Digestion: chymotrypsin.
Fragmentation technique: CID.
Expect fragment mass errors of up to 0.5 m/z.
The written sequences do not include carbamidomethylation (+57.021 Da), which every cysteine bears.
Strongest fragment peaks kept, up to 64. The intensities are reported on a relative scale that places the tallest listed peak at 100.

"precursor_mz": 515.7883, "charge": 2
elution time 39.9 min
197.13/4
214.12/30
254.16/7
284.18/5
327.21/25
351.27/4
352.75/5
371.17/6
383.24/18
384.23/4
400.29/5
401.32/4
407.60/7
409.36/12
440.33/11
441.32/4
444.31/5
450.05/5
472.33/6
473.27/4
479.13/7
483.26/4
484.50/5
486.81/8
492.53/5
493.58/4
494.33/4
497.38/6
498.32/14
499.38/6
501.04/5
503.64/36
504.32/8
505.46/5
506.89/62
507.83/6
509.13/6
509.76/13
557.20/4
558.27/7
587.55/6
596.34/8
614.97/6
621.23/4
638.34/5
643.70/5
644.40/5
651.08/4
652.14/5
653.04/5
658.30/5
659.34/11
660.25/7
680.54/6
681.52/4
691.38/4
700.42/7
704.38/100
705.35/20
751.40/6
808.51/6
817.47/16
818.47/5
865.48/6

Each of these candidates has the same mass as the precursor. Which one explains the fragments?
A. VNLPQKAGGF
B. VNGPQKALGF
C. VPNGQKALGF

VNLPQKAGGF, choice A. Ion types: b and y; matched: 12 for A, 6 for B and 4 for C.

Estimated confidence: 0.99
Peak labels: 197.13 b2-NH3; 214.12 b2; 327.21 b3; 351.27 y4; 409.36 y8(2+); 506.89 prec-H2O(2+); 680.54 b6; 704.38 y7; 705.35 y7+i; 751.40 b7; 808.51 b8; 817.47 y8; 818.47 y8+i; 865.48 b9